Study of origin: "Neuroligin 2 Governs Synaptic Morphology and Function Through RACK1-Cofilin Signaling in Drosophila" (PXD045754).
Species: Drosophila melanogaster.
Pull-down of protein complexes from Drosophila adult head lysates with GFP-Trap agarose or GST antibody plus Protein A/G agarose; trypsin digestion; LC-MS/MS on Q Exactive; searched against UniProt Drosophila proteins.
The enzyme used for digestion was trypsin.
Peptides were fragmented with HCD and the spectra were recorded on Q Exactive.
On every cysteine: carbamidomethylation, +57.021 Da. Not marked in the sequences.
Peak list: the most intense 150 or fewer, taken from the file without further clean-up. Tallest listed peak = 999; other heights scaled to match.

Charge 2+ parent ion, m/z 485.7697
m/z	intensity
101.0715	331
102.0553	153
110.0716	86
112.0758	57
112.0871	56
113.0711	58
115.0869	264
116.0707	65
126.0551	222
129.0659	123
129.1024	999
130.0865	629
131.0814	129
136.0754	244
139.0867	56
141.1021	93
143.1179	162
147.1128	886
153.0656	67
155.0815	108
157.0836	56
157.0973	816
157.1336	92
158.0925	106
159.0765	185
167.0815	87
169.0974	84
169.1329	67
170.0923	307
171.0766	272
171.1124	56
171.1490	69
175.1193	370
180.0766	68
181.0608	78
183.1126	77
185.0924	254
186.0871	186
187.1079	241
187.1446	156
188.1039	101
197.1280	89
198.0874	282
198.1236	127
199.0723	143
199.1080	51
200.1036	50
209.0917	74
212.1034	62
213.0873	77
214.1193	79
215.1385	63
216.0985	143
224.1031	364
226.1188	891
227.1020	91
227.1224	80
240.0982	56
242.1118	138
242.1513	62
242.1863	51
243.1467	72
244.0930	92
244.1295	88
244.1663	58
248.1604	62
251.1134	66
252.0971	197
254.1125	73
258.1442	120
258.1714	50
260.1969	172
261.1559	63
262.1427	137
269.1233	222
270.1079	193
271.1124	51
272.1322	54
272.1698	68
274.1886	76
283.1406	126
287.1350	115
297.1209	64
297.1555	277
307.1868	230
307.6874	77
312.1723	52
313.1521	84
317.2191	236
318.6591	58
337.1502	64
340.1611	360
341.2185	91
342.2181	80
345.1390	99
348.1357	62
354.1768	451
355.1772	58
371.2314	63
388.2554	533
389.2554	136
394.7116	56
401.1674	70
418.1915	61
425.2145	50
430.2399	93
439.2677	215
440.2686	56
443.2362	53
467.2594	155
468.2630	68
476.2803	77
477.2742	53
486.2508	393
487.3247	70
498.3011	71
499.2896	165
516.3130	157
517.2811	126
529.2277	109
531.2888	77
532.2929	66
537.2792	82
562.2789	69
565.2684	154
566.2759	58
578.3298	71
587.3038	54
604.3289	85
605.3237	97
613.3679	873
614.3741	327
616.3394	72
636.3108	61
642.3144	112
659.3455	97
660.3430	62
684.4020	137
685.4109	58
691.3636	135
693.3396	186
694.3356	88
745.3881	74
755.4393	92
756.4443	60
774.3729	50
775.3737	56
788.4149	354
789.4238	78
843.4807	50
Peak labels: 101.0715 a1; 129.1024 y1-H2O; 130.0865 y1-NH3; 147.1128 y1; 188.1039 a2; 198.0874 b2-H2O; 199.0723 b2-NH3; 216.0985 b2; 242.1513 int. AGI; 242.1863 y2-H2O; 260.1969 y2; 269.1233 b3-H2O; 270.1079 b3-NH3; 271.1124 b3-NH3 M+1; 287.1350 b3; 297.1555 int. APQ; 307.1868 y6(2+); 307.6874 y6(2+) M+1; 317.2191 y3; 340.1611 b4-H2O; 354.1768 int. PQAG; 355.1772 int. PQAG M+1; 371.2314 y4-NH3; 388.2554 y4; 389.2554 y4 M+1; 467.2594 int. PQAGI; 468.2630 int. PQAGI M+1; 499.2896 y5-NH3; 516.3130 y5; 565.2684 b6-H2O; 566.2759 b6-H2O M+1; 613.3679 y6; 614.3741 y6 M+1; 636.3108 b7-H2O; 684.4020 y7; 685.4109 y7 M+1; 693.3396 b8-H2O; 755.4393 y8; 756.4443 y8 M+1
Best match: QSAAPQAGIK (confidence 0.99)
Mods: none
Calculated monoisotopic mass: 969.5243 Da
Precursor error: +0.5 ppm
Matched intensity: 41%
Bond coverage: 8 of 9
Protein match: Transcription factor BTF3 (uncNacbeta, Q9VPR2)
Taxon: Drosophila melanogaster
Observed mass: 969.525 Da